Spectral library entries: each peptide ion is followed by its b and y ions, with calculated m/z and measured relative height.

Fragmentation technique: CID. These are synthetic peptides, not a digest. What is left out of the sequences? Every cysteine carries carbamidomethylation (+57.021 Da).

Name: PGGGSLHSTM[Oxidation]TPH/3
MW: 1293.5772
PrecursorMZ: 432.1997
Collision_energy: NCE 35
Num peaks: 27
155.081 7 b2
156.077 15 y1
212.103 2 b3
253.130 13 y2
269.124 4 b4
301.634 1 y5++
303.653 57 b7++
345.150 4 y6++
347.169 17 b8++
354.177 7 y3
356.156 5 b5
397.693 6 b9++
413.679 43 y7++
469.241 15 b6
470.221 4 y8++
471.211 6 b10++
501.213 20 y4
513.737 8 y9++
521.735 13 b11++
542.248 5 y10++
570.759 44 y11++
599.269 100 y12++
602.260 13 y5
606.299 5 b7
689.292 43 y6
693.331 2 b8
826.351 3 y7

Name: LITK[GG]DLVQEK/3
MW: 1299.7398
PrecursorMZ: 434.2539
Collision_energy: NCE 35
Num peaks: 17
227.175 10 b2
252.145 1 y4++
276.155 1 y2
285.684 1 b4++
308.687 2 y5++
328.223 1 b3
343.198 1 b5++
399.740 6 b6++
404.214 7 y3
449.274 2 b7++
487.269 2 y7++
503.282 13 y4
537.793 100 y8++
594.335 6 y9++
616.366 2 y5
685.388 1 b5
731.393 2 y6

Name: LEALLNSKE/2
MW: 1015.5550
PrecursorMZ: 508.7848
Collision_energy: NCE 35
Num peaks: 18
148.060 5 y1
243.134 47 b2
276.155 4 y2
314.171 26 b3
363.187 8 y3
387.721 2 y7++
427.255 23 b4
435.258 7 b8++
452.243 3 y8++
477.230 34 y4
540.339 17 b5
590.314 44 y5
654.382 6 b6
703.398 23 y6
741.414 5 b7
774.436 100 y7
869.509 26 b8
903.478 5 y8

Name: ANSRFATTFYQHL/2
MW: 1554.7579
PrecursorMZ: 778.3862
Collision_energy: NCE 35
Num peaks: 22
269.161 14 y2
397.219 3 y3
429.220 6 b4
560.283 15 y4
576.289 3 b5
580.280 2 b10++
642.330 5 y10++
644.309 3 b11++
647.326 51 b6
685.846 9 y11++
707.351 10 y5
712.839 100 b12++
742.868 9 y12++
748.374 22 b7
808.399 5 y6
849.421 11 b8
909.446 10 y7
980.484 3 y8
996.490 27 b9
1127.552 5 y9
1159.553 29 b10
1287.612 84 b11

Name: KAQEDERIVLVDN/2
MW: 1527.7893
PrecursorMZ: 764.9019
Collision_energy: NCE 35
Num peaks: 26
248.088 5 y2
328.198 5 b3
347.156 4 y3
429.209 4 b7++
457.241 4 b4
460.240 9 y4
485.751 5 b8++
535.285 19 b9++
559.309 4 y5
572.267 35 b5
591.828 51 b10++
641.362 86 b11++
672.393 2 y6
698.875 100 b12++
701.310 9 b6
828.494 7 y7
857.411 7 b7
957.536 30 y8
970.495 14 b8
1069.564 44 b9
1072.563 9 y9
1182.648 18 b10
1201.606 5 y10
1281.716 9 b11
1329.664 4 y11
1400.702 9 y12

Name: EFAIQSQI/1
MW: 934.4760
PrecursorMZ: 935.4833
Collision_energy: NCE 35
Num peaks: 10
347.193 5 y3
348.155 9 b3
461.239 15 b4
475.251 37 y4
588.335 22 y5
589.298 45 b5
659.372 23 y6
676.330 42 b6
804.389 100 b7
806.441 2 y7

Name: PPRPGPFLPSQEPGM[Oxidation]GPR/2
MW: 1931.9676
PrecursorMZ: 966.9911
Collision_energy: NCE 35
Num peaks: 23
329.193 2 y3
351.214 4 b3
630.303 32 y6
749.409 3 b7
759.345 3 y7
791.888 2 y15++
802.898 1 b15++
831.409 2 b16++
862.493 8 b8
869.938 61 y16++
879.935 2 b17++
887.404 3 y8
918.465 8 y17++
959.546 4 b9
1071.489 4 y10
1174.637 3 b11
1184.573 2 y11
1303.679 100 b12
1457.754 3 b14
1582.768 17 y15
1604.789 1 b15
1661.810 1 b16
1758.863 2 b17

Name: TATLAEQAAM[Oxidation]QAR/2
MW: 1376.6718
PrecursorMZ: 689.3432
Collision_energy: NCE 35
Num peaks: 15
246.156 58 y2
274.140 8 b3
387.224 8 b4
496.235 4 y9++
552.777 12 y10++
587.304 8 b6
592.287 75 y5
603.301 50 y11++
663.324 96 y6
715.362 33 b7
786.399 29 b8
991.463 62 y9
1104.547 17 y10
1132.530 100 b11
1205.594 4 y11